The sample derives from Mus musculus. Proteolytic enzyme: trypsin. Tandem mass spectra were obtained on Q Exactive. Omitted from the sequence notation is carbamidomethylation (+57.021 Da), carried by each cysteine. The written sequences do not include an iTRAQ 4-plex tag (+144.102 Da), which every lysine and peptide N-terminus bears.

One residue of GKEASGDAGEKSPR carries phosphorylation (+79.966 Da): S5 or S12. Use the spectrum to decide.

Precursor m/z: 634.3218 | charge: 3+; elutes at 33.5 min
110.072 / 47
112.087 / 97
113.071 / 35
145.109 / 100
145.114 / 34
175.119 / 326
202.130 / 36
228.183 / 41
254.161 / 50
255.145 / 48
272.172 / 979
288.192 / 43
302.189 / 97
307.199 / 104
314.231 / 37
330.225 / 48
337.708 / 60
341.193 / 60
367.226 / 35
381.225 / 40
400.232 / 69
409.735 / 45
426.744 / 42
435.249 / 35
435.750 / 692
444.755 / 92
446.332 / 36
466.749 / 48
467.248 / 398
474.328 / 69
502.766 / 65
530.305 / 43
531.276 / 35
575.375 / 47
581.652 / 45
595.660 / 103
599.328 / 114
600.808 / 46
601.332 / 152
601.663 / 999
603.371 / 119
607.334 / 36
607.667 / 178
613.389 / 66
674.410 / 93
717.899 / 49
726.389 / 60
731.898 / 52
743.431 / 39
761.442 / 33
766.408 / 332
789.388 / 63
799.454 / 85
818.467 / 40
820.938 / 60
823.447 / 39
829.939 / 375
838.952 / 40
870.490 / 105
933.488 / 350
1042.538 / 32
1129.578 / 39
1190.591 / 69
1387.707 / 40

Ion evidence (b7++ at 467.248, b7+ at 933.488 and b10+ at 1190.591) fits S12, not S5. Result: site S12, GKEASGDAGEKS(ph)PR.

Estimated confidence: 0.99
Peak labels:
112.087 imm(R-NH3)
145.109 cleaved tag
175.119 y1+
202.130 b1+
254.161 y2-H2O+
255.145 y2-NH3+
272.172 y2+
302.189 b3++
307.199 y4-H3PO4++
337.708 b4++
341.193 y3-H3PO4+
381.225 b5++
400.232 y6-H3PO4++
409.735 b6++
435.750 y7-H3PO4++
446.332 a2+
467.248 b7++
474.328 b2+
502.766 b8++
530.305 int. AGEK
531.276 b9++
575.375 a3+
600.808 y11-H3PO4++
601.663 precursor-H3PO4+++
603.371 b3+
613.389 y4-H3PO4+
674.410 b4+
731.898 b11++
743.431 b5-H2O+
761.442 b5+
766.408 b12-H3PO4++
799.454 y6-H3PO4+
818.467 b6+
870.490 y7-H3PO4+
933.488 b7+
1042.538 y9-H3PO4+
1129.578 y10-H3PO4+
1190.591 b10+